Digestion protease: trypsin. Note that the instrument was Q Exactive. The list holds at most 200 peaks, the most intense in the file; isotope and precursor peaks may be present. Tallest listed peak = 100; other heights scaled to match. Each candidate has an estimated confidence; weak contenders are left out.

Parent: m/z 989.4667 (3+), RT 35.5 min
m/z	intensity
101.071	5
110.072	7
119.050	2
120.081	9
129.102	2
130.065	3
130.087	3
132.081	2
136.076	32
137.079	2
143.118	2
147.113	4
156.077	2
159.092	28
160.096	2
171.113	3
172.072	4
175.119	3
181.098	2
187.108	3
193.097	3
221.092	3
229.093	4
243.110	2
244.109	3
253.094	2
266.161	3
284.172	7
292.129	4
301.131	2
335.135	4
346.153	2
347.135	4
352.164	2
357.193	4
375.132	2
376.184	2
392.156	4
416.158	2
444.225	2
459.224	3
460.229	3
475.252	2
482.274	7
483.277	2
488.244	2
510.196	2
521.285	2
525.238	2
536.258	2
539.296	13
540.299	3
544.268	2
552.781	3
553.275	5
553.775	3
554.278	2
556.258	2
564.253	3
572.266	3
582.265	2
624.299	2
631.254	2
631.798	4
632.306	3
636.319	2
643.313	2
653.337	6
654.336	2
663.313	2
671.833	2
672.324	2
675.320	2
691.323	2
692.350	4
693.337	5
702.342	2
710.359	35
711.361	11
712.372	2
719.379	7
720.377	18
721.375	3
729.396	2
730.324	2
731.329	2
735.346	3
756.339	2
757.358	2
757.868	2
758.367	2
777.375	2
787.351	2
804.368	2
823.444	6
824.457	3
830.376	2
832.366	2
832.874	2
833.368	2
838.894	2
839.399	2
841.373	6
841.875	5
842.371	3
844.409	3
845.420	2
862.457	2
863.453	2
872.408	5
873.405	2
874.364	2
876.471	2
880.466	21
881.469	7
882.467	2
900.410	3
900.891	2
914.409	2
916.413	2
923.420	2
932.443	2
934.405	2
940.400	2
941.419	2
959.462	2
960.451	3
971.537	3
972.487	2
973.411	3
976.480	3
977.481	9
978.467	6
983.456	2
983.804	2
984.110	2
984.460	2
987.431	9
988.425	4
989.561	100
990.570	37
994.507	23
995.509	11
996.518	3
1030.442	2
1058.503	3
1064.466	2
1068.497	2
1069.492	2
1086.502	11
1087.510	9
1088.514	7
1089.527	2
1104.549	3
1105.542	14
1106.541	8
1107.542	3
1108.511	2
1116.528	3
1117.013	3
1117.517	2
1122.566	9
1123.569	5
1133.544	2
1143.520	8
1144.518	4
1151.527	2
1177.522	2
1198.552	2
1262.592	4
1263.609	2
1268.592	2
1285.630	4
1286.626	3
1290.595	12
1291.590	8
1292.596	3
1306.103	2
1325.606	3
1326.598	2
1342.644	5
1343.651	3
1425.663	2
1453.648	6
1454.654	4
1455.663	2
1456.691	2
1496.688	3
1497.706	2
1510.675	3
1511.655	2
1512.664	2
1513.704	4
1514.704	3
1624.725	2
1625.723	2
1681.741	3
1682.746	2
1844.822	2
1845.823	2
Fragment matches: y1+ = 147.113; y2+ = 284.172; y4+ = 482.274; y5+ = 539.296; y6+ = 653.337; y7+ = 710.359; y8+ = 823.444; y9+ = 880.466; y10+ = 994.507; y11+ = 1122.566; y12+ = 1285.630; y12++ = 643.313; y13+ = 1342.644; y13++ = 671.833; y14+ = 1456.691; y15+ = 1513.704; y15++ = 757.358; y16++ = 838.894; b2+ = 171.113; b3+ = 357.193; b4+ = 444.225; b6+ = 735.346; b7+ = 872.408; b8+ = 987.431; b9+ = 1086.502; b10+ = 1143.520; b10++ = 572.266; b11+ = 1290.595; b12+ = 1453.648; b13+ = 1510.675; b14+ = 1624.725; b15+ = 1681.741; b15++ = 841.373; b16+ = 1844.822; y1-H2O+ = 129.102; y1-NH3+ = 130.087; y2-H2O+ = 266.161; y5-H2O+ = 521.285; y7-H2O+ = 692.350; y7-NH3+ = 693.337; y9-H2O+ = 862.457; y10-NH3+ = 977.481; y11-H2O+ = 1104.549; y11-NH3+ = 1105.542; y11-H2O++ = 552.781; y11-NH3++ = 553.275; y12-NH3+ = 1268.592; y13-NH3++ = 663.313; y15-NH3+ = 1496.688; y16-NH3++ = 830.376; b9-H2O+ = 1068.497; b15-H2O++ = 832.366; a2+ = 143.118; a7+ = 844.409; a9+ = 1058.503; a11+ = 1262.592; a12+ = 1425.663; prec-H2O+++ = 983.456; int. GN = 172.072; int. YG-CO = 193.097; int. YG = 221.092; int. GNG = 229.093; int. QN = 243.110; int. GW = 244.109; int. HD = 253.094; int. QY = 292.129; int. YH = 301.131; int. YGN = 335.135; int. HDV = 352.164; int. YGNG = 392.156; int. YHD = 416.158; imm. Q = 101.071; imm. H = 110.072; imm. F = 120.081; imm. Y = 136.076; imm. W = 159.092; imm. Y M+1 = 137.079; imm. W M+1 = 160.096; y4+ M+1 = 483.277; y5+ M+1 = 540.299; y11-NH3++ M+1 = 553.775; y11-NH3++ M+2 = 554.278; y6+ M+1 = 654.336; y7+ M+1 = 711.361; b15-H2O++ M+1 = 832.874; y16++ M+1 = 839.399; b15++ M+1 = 841.875; b15++ M+2 = 842.371; a7+ M+1 = 845.420; b7+ M+1 = 873.405; y9+ M+1 = 881.469; y9+ M+2 = 882.467; y10+ M+1 = 995.509; y10+ M+2 = 996.518; b9-H2O+ M+1 = 1069.492; b9+ M+1 = 1087.510; b9+ M+2 = 1088.514; b9+ M+3 = 1089.527; y11-NH3+ M+1 = 1106.541; y11-NH3+ M+2 = 1107.542; y11+ M+1 = 1123.569; b10+ M+1 = 1144.518; y12+ M+1 = 1286.626; b11+ M+1 = 1291.590; b11+ M+2 = 1292.596; y13+ M+1 = 1343.651; b12+ M+1 = 1454.654; b12+ M+2 = 1455.663; y15+ M+1 = 1514.704; b14+ M+1 = 1625.723; b15+ M+1 = 1682.746; b16+ M+1 = 1845.823
Peptide: LGWSQYHDVGFYGNGYQNGIGNGPTHK
Estimated confidence: 90%
Not ruled out: nothing close
PTMs: none
Formula: C134H184N38O40
Theoretical neutral mass: 2965.3532 Da
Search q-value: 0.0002
Observed mass: 2965.378 Da